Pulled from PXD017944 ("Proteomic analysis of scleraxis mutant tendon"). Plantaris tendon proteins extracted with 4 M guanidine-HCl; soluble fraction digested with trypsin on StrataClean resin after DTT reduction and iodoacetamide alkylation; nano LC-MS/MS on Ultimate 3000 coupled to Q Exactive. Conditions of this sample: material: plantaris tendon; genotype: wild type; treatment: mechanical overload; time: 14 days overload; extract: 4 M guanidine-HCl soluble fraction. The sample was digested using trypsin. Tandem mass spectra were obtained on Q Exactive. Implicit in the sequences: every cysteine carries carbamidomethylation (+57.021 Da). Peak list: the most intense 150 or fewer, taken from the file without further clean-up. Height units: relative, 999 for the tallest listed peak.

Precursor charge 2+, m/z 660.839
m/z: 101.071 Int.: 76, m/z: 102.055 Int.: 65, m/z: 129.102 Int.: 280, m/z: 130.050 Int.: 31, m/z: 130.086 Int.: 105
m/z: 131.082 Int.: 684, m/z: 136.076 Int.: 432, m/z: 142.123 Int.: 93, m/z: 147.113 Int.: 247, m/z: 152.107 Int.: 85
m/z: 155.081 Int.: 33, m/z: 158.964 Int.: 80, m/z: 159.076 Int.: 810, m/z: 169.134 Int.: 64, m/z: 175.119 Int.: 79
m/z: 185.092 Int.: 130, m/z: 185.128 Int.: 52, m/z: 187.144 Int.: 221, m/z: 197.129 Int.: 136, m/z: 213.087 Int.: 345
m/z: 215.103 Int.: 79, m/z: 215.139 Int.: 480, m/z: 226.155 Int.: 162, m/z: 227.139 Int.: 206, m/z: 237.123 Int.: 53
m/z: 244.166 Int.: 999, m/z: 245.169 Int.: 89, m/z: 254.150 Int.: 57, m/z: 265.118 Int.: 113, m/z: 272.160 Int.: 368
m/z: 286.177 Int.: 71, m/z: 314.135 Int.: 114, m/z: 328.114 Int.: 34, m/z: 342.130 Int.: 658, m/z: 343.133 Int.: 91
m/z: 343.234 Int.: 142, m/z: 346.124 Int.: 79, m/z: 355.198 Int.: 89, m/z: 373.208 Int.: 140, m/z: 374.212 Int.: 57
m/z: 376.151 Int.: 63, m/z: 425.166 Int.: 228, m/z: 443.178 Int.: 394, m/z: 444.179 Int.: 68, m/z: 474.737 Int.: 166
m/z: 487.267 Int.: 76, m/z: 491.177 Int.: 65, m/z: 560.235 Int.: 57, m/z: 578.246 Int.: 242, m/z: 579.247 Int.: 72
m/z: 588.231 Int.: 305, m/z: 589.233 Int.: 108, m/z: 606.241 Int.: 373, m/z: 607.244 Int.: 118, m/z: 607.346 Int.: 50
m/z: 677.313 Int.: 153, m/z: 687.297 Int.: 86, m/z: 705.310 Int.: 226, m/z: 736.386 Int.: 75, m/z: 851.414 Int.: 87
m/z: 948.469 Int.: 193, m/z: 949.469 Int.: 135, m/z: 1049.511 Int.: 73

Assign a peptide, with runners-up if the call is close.
SALTPDETYVPK (very high)

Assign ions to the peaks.
102.055 imm(E); 129.102 y1-H2O; 130.086 y1-NH3; 131.082 a2; 136.076 imm(Y); 147.113 y1; 159.076 b2; 169.134 internal-VP-CO; 185.092 internal-PD-CO; 185.128 internal-AL; 187.144 internal-LT-CO; 197.129 internal-VP; 213.087 internal-PD; 215.139 internal-LT; 226.155 y2-H2O; 227.139 y2-NH3; 237.123 internal-TY-CO; 244.166 y2; 245.169 y2 iso1; 254.150 b3-H2O; 265.118 internal-TY; 272.160 b3; 286.177 internal-ALT; 314.135 internal-TPD; 328.114 internal-DET-H2O; 342.130 internal-PDE; 343.133 internal-PDE iso1; 343.234 y3; 346.124 internal-DET; 355.198 b4-H2O; 373.208 b4; 374.212 b4 iso1; 443.178 internal-TPDE; 444.179 internal-TPDE iso1; 474.737 y8^2; 606.241 internal-PDETY; 607.244 internal-PDETY iso1; 607.346 y5; 705.310 internal-PDETYV; 736.386 y6; 851.414 y7; 948.469 y8; 949.469 y8 iso1; 1049.511 y9

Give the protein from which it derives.
Albumin (ALB, P02769, Bos taurus), residues 512 to 523.